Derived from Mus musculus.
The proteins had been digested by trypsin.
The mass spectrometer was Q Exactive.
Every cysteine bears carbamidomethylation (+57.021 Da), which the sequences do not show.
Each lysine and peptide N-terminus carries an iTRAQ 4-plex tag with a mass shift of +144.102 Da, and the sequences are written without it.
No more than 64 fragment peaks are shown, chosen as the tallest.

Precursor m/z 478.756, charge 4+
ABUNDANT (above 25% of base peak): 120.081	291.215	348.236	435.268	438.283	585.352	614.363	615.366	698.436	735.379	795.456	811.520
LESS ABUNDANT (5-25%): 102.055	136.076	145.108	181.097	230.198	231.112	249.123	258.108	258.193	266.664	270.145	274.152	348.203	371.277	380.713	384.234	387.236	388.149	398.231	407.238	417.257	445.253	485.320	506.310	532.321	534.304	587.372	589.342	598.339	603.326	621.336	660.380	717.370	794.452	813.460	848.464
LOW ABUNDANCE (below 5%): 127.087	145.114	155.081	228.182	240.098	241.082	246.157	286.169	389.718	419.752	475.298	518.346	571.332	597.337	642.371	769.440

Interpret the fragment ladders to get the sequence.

With m/z 478.756 and charge 4+, the precursor has a neutral mass of 1910.995 Da.

y series read C-terminus first; origin at water plus a proton (19.018):
y1 291.215: +272.197 = K(+144.10)
y2 348.236: +57.021 = G
y3 435.268: +87.032 = S
y4 532.321: +97.053 = P
y5 589.342: +57.021 = G
y6 660.380: +71.038 = A
Difference between MH+ and the last y ion: 1251.62 = residues left unassigned

The b-ion series, read from the N-terminus, with a start of 1.007 (one proton):
b1 274.152: +273.145 = E with the terminal +144.10
b2 387.236: +113.084 = L/I
b3 534.304: +147.068 = F
b4 621.336: +87.032 = S
b5 735.379: +114.043 = N
b6 848.464: +113.085 = L/I

From b 848.464, y 660.380 and the neutral mass: 404.17 = residues left unassigned

From these steps alone: ELFSNL(404.17 Da)AGPSGK. L = Leu or Ile.

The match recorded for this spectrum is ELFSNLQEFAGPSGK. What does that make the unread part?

The gap of 404.17 is QEF, calculated 404.170.
Whole peptide: calculated 1910.998 Da, measured 1910.995.

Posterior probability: 0.99
Peaks accounted for: imm E (102.055), imm F (120.081), whole tag (145.108), a1 (246.157), y4^2+ (266.664), b1 (274.152), y5-18^2+ (286.169), y1 (291.215), y2 (348.236), b2 (387.236), y3-18 (417.257), y3 (435.268), a3 (506.310), y4 (532.321), b3 (534.304), y5-18 (571.332), y5 (589.342), b4-18 (603.326), b4 (621.336), y6-18 (642.371), y6 (660.380), b5-18 (717.370), b5 (735.379), b6 (848.464)